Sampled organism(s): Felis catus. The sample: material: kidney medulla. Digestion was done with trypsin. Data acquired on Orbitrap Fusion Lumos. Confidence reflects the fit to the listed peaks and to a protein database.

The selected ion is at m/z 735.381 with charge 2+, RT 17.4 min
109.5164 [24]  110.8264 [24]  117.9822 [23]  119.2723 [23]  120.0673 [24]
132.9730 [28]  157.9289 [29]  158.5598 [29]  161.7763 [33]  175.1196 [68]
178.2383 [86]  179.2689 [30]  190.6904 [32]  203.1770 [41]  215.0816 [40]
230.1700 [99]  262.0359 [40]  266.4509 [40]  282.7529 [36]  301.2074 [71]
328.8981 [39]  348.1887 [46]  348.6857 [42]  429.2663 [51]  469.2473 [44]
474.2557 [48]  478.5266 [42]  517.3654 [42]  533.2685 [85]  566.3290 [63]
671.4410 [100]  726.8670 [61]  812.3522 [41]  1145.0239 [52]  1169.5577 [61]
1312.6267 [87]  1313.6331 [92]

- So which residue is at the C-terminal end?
  That is arginine (R).

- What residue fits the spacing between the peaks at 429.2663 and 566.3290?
  Gap: 137.0627 | Match: histidine (H) | Residue mass: 137.0589

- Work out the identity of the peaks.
  175.12 [y1], 230.17 [whole tag], 301.21 [b1], 429.27 [b2], 469.25 [b6^2], 533.27 [y4], 566.33 [b3], 726.87 [p-17^2], 1169.56 [y9]

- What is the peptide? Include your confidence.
  (+229.16)-AQHELEEQTR
P(correct): 98%
Alternatives: nothing close

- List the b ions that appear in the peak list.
  b1, b2, b3 and b6.